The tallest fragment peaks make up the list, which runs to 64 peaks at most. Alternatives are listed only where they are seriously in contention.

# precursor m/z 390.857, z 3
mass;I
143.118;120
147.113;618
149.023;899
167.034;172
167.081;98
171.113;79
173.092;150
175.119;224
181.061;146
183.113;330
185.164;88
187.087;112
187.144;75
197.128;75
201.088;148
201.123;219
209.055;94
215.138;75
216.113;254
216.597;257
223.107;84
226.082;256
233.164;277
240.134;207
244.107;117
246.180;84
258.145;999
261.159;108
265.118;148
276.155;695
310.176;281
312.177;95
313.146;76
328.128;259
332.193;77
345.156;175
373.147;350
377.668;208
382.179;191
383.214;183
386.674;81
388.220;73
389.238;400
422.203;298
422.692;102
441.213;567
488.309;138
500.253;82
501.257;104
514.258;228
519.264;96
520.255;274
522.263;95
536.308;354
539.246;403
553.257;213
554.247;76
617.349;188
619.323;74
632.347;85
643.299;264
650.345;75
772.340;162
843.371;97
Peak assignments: y(1) 175.12 | y(2) 312.18 | y(3) 383.21 | y(4) 514.26 | y(5) 643.30 | y(6) 772.34 | y(6)^2+ 386.67 | y(7) 843.37 | y(5)-18^2+ 313.15 | y(6)-18^2+ 377.67 | b(3)-18 310.18 | a(2) 201.12
Best match: EVVAEEMAHR
Confidence in the match: high
Mods: none | Elemental formula: C48H79N15O17S | Calculated monoisotopic mass: 1169.5499 Da | Cleavages seen: 7 of 9 | Organism: Bos taurus | Neutral mass: 1169.549 Da | Stretches of unproven order: E1-V3

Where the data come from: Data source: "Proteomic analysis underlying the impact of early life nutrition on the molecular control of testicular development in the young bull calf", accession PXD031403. The origin of the sample is Bos taurus. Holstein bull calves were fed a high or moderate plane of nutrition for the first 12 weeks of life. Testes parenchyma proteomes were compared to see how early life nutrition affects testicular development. Recorded for this sample: material: testes parenchyma. The protease here was trypsin. How were the spectra acquired? On Q Exactive, using HCD.